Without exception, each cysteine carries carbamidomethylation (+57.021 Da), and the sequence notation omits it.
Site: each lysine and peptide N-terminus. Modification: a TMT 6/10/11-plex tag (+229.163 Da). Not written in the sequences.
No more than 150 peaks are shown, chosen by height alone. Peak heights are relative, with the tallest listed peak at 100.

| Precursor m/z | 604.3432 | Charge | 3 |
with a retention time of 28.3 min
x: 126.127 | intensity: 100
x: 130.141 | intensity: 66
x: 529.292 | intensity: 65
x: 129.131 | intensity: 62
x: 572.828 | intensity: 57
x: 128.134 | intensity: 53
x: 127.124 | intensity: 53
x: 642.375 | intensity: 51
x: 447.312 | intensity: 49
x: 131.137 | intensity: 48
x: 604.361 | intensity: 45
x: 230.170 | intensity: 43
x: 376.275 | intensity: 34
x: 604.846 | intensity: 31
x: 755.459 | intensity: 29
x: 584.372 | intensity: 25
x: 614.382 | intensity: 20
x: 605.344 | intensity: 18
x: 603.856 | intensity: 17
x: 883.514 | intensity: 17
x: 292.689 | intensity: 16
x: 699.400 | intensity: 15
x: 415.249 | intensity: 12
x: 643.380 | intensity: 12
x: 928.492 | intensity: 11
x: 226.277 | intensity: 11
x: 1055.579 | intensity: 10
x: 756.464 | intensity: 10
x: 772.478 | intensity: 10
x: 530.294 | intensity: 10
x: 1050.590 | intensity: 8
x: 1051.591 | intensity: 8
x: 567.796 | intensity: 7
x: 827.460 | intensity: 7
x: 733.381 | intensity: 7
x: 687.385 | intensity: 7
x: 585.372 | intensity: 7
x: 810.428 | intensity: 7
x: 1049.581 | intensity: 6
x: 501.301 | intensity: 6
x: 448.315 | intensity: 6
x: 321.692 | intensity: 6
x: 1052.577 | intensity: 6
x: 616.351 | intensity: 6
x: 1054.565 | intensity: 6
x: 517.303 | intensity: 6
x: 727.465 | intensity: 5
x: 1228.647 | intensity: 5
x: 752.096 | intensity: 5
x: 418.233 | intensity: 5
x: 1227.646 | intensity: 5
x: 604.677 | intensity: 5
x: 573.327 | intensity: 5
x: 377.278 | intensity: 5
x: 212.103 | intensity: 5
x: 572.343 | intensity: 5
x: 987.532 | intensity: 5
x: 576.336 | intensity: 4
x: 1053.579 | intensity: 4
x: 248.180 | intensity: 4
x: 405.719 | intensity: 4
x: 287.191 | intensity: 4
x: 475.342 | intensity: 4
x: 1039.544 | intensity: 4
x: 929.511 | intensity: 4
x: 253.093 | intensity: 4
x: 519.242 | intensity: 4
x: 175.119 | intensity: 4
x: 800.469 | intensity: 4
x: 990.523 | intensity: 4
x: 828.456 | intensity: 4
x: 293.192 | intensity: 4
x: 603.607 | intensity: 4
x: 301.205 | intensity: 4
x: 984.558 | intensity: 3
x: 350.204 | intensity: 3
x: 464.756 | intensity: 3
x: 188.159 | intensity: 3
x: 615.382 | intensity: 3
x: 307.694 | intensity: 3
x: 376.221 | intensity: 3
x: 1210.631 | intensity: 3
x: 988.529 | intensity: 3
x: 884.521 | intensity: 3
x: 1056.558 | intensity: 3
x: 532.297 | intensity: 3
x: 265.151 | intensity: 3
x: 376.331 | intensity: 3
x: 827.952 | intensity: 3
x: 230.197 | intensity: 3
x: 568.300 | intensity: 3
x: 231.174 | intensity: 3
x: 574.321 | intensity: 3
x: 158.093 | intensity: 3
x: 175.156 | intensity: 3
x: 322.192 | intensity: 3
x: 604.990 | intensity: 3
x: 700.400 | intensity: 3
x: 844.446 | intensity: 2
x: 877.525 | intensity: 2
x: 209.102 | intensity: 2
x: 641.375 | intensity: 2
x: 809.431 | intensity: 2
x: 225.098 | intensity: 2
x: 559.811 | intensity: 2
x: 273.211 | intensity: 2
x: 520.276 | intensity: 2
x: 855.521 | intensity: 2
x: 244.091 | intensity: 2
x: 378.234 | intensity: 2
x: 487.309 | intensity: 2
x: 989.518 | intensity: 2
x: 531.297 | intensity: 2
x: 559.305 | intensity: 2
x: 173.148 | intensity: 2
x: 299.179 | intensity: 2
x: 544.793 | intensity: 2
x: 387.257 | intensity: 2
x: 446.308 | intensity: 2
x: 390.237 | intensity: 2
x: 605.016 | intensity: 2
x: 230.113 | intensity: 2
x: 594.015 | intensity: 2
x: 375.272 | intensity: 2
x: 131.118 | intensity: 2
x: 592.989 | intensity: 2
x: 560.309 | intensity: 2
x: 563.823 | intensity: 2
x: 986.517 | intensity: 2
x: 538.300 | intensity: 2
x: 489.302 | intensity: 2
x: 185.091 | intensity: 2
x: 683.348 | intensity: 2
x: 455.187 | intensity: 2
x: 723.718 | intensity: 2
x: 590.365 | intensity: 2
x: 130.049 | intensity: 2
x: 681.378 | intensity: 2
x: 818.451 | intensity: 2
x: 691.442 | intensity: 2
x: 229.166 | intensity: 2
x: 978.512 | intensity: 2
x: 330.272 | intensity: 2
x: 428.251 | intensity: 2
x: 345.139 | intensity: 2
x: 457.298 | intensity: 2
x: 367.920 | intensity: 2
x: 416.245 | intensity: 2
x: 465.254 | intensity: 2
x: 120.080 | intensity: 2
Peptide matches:
1. GQNLLQTQDHAK | confident, 99%
PTMs: only the fixed ones
Chemical formula: C72[13C]8H133N21[15N]2O24
Backbone bonds with an ion: 11 of 11
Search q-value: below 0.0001
Precursor neutral mass: 1810.008 Da
Order not fixed by the main ion series: none
Peak annotations: 126.127 (reporter), 127.124 (reporter), 128.134 (reporter), 129.131 (reporter), 130.141 (reporter), 131.137 (reporter), 209.102 (internal-HA), 212.103 (internal-QT-H2O), 225.098 (internal-DH-CO), 230.113 (internal-QT), 230.170 (intact tag), 231.174 (intact tag M+1), 244.091 (internal-QD), 253.093 (internal-DH), 287.191 (b1), 292.689 (y3++), 293.192 (y3++ M+1), 345.139 (internal-TQD), 350.204 (y4++), 376.275 (y1), 377.278 (y1 M+1), 387.257 (a2), 405.719 (y5-NH3++), 415.249 (b2), 447.312 (y2), 448.315 (y2 M+1), 464.756 (y6++), 465.254 (y6++ M+1), 501.301 (a3), 520.276 (y7-NH3++), 529.292 (b3), 530.294 (b3 M+1), 531.297 (b3 M+2), 584.372 (y3), 585.372 (y3 M+1), 614.382 (a4), 615.382 (a4 M+1), 642.375 (b4), 643.380 (b4 M+1), 699.400 (y4), 700.400 (y4 M+1), 727.465 (a5), 755.459 (b5), 756.464 (b5 M+1), 810.428 (y5-NH3), 827.460 (y5), 828.456 (y5 M+1), 855.521 (a6), 883.514 (b6), 884.521 (b6 M+1), 984.558 (b7), 1039.544 (y7-NH3), 1056.558 (y7), 1210.631 (b9-NH3), 1227.646 (b9), 1228.647 (b9 M+1)

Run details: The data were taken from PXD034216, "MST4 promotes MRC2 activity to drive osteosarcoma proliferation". Organism of origin: Homo sapiens. Recorded for this sample: strain: SaOS-2; material: osteosarcoma cells; tmt mix: MST4 overexpression and empty vector control, three replicates each. Peptides were generated by digestion with trypsin. The peptide ions were fragmented by HCD; the mass spectrometer was Orbitrap Fusion.